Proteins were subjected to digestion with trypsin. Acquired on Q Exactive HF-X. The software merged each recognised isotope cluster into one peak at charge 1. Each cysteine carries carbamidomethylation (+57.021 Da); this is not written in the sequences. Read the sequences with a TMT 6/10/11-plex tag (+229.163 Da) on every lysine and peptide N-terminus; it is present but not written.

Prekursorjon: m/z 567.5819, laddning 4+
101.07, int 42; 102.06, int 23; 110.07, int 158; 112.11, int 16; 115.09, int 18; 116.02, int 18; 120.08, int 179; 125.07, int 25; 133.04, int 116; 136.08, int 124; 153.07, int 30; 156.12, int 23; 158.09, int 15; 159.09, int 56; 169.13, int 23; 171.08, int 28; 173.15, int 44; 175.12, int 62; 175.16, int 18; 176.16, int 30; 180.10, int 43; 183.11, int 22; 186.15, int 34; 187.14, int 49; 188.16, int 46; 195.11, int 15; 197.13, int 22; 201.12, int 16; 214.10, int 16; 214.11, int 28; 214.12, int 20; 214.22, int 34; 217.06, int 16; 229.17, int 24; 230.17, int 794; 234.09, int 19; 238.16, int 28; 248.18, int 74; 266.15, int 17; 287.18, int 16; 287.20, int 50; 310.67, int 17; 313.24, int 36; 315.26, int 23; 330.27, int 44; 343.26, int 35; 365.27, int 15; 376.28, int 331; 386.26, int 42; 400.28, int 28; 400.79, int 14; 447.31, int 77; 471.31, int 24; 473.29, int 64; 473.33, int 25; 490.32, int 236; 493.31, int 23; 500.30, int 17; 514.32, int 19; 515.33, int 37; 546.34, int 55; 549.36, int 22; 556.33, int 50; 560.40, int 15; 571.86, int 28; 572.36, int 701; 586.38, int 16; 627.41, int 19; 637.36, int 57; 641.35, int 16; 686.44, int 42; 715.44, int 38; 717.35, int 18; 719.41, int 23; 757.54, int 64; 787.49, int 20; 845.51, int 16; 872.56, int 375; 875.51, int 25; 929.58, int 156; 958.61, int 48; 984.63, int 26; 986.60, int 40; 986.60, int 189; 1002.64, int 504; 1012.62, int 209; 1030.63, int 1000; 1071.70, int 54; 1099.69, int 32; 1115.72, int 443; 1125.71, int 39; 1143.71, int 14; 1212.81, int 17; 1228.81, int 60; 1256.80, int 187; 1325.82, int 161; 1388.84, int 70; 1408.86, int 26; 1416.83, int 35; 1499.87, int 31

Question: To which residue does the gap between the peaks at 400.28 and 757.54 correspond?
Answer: Gap 357.26: lysine (K) with a TMT 6/10/11-plex tag, residue mass 357.26.

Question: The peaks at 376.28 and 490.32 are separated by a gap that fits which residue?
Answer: gap=114.04; residue=asparagine (N); residue mass=114.04

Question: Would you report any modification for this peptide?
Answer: Yes, list oxidation on M12.

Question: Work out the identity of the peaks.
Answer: 376.28 is y1 | 490.32 is y2 | 637.36 is y3 | 400.28 is b2 | 757.54 is b3 | 872.56 is b4 | 929.58 is b5 | 1030.63 is b6 | 1143.71 is b7 | 572.36 is b7++ | 1256.80 is b8 | 1416.83 is b9 | 473.29 is y2-NH3 | 310.67 is y3-NH3++ | 686.44 is y4-CH4SO | 787.49 is y5-CH4SO | 1012.62 is b6-H2O | 1125.71 is b7-H2O | 1499.87 is b10-H2O | 1002.64 is a6 | 1115.72 is a7 | 1228.81 is a8 | 1388.84 is a9 | 586.38 is internal LKD | 133.04 is immonium C(cam) | 230.17 is cleaved tag

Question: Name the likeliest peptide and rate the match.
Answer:
  GLKDGTILCTLM(+15.99)NK: secure